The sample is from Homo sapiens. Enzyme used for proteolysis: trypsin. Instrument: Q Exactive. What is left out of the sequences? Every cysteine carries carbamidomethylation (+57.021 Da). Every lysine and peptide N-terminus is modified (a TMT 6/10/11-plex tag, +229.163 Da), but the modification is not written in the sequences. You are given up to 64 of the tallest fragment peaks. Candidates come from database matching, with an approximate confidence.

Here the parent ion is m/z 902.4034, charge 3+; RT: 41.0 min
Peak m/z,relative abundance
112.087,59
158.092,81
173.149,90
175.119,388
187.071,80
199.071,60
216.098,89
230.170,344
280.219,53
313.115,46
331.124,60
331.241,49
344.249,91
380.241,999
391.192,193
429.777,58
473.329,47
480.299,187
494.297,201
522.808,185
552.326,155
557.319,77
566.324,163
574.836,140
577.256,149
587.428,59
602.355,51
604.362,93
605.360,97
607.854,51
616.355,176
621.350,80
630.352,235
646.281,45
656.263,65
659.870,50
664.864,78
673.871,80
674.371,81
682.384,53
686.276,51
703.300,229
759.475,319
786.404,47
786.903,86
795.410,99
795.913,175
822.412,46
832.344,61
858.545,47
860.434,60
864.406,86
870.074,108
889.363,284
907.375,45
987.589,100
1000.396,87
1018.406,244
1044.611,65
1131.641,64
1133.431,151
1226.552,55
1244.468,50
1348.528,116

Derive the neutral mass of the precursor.
2704.188 Da = 3 × (m/z − 1.00728).

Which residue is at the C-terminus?
R (arginine).

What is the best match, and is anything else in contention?
KGDVEGSQSQDEGEGS[+79.9663]GESER
P(correct): 0.99
Other contenders: none found

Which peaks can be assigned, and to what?
ion	m/z
b3++	380.24
y1	175.12
intact tag	230.17
b3	759.48
y9-H3PO4	889.36
y10-H3PO4	1018.41
b8++	630.35
y7-H3PO4	703.30
b5++	494.30
y3	391.19
b6++	522.81
b11++ M+1	795.91
b7++	566.32
y11-H3PO4	1133.43
y5	577.26
y13-H3PO4	1348.53
b5	987.59
b11++	795.41
int SQ	216.10
b11-NH3++	786.90
b9++ M+1	674.37
y1-NH3	158.09
b9++	673.87
int EG	187.07
b8-H2O++	621.35
b9-H2O++	664.86
b7-H2O++	557.32
b6	1044.61
b7	1131.64
y8-H3PO4	832.34
int SQD	331.12
b1	587.43
imm(R-NH3)	112.09
b4++	429.78
b4	858.55
b11-H2O++	786.40
int SQD-H2O	313.12
y6-H3PO4	646.28

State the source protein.
Structural maintenance of chromosomes protein 3 (SMC3, Q9UQE7), residues 1059 to 1079.

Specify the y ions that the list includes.
y1, y3 and y5.